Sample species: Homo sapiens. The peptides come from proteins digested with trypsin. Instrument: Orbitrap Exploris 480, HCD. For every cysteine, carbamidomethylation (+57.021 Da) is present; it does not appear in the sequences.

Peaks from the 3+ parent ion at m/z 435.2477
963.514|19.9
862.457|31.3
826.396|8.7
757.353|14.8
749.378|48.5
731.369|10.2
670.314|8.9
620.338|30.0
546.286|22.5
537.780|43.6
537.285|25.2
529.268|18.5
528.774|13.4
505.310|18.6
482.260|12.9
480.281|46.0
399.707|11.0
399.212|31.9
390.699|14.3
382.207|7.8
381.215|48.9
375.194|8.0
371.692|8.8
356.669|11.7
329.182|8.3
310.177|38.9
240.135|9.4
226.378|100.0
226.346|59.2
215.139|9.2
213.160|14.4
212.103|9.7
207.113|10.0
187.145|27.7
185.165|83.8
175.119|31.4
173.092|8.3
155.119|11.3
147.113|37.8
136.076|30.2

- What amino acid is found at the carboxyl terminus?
  Residue: arginine (R).

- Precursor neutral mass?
  1302.721 Da, i.e. (m/z − 1.00728) × 3.

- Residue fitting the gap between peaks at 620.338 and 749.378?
  A residue mass of 129.043, that of glutamate (E), matches the observed gap of 129.040.

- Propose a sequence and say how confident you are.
  VIQTLEDTTKR (confidence 0.99)

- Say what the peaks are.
  185.165 -> a2+, 749.378 -> y6+, 537.780 -> y9-NH3++, 175.119 -> y1+, 862.457 -> y7+, 620.338 -> y5+, 537.285 -> y9-H2O++, 546.286 -> y9++, 963.514 -> y8+, 505.310 -> y4+, 213.160 -> b2+, 482.260 -> y8++, 731.369 -> y6-H2O+, 375.194 -> y6++

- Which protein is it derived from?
  TBC1 domain family member 9 (TBC1D9, Q6ZT07), residues 800 to 810.